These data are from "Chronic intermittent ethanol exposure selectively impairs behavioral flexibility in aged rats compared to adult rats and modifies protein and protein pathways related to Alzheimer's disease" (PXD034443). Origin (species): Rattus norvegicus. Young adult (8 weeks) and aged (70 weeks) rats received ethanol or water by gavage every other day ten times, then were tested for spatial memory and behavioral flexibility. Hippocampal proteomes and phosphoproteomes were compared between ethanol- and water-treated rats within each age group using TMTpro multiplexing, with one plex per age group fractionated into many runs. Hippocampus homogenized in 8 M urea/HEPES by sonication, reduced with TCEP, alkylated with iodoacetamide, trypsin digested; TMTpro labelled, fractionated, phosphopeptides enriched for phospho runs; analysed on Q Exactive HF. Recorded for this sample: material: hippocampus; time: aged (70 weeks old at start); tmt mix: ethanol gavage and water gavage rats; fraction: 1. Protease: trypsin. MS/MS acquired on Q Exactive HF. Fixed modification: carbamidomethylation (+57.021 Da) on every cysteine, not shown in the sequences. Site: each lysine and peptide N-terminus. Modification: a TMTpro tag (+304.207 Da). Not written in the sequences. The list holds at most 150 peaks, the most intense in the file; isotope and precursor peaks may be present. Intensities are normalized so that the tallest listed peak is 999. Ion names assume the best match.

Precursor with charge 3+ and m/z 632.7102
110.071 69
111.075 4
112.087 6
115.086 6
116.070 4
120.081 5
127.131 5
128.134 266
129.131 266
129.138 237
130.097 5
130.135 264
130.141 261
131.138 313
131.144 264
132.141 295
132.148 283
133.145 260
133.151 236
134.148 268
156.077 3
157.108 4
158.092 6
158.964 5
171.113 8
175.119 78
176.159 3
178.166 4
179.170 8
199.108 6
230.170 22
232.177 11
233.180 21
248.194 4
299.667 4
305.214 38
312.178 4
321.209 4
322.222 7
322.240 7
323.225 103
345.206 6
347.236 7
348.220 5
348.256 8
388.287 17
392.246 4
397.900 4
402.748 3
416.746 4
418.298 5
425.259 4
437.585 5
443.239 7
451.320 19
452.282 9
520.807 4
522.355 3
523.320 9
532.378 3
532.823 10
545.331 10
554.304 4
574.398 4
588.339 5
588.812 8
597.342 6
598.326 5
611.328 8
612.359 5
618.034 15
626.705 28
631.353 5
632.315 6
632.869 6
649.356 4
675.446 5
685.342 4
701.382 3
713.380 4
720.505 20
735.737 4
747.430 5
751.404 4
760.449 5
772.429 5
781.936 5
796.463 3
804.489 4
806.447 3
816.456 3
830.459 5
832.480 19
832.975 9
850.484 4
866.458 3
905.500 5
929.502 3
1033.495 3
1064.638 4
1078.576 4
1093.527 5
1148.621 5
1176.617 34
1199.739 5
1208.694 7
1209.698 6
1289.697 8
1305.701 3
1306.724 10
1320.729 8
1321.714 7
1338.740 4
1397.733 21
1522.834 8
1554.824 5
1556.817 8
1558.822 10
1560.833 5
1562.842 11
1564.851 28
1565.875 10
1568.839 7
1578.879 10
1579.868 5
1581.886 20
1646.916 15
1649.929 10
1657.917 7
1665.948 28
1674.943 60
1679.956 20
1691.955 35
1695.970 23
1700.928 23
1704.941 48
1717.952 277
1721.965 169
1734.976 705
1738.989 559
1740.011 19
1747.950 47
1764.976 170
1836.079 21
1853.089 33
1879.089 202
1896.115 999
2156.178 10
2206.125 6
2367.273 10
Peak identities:
175.119,y1 +R
720.505,y3 +LK
1064.638,y6 +NTE
532.823,y6++
597.342,y7++ +E
418.298,b1 +L
574.398,b2 +R
832.480,b4 +EE
416.746,b4++
1176.617,b7 +NTE
588.812,b7++
1289.697,b8 +L
157.108,y1-H2O
158.092,y1-NH3
588.339,y7-H2O++
1305.701,y8-NH3
929.502,b5-NH3
675.446,a3
804.489,a4
1148.621,a7
626.705,p-H2O+++
1896.115,p
112.087,R-NH3 immonium
305.214,intact tag
127.131,reporter
128.134,reporter
129.131,reporter
129.138,reporter
130.135,reporter
130.141,reporter
131.138,reporter
131.144,reporter
132.141,reporter
132.148,reporter
133.145,reporter
133.151,reporter
134.148,reporter
Match: LREENTELKR 90%
PTMs: only the fixed ones; Share of listed intensity explained: 58%; Bonds covered: 7 of 9; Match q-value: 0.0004; Protein's organism: Rattus norvegicus; Neutral mass: 1895.109 Da; Stretches of unproven order: N5-E7